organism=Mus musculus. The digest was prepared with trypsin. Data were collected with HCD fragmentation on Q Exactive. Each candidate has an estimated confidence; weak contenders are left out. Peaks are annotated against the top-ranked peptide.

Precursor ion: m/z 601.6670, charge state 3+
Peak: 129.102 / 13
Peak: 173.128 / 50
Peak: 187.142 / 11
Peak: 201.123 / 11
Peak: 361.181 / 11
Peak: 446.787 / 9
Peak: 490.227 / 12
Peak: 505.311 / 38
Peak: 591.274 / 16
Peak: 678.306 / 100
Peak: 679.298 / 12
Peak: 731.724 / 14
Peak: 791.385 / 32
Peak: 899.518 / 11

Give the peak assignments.
m/z 678.306: y6
m/z 173.128: a2
m/z 791.385: y7
m/z 591.274: y5
m/z 490.227: y4
m/z 201.123: b2
m/z 361.181: y3
m/z 899.518: b7

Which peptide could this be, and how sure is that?
SLIK[GG]TLELISTEGER
Posterior probability: 99%

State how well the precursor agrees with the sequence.
The mass error is +0.3 ppm, as the calculated m/z is 601.6668.

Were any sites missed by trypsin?
Zero.

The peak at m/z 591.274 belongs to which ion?
The ion y5 gives the peak at m/z 591.274; it corresponds to the last 5 residues (TEGER), charge 1+.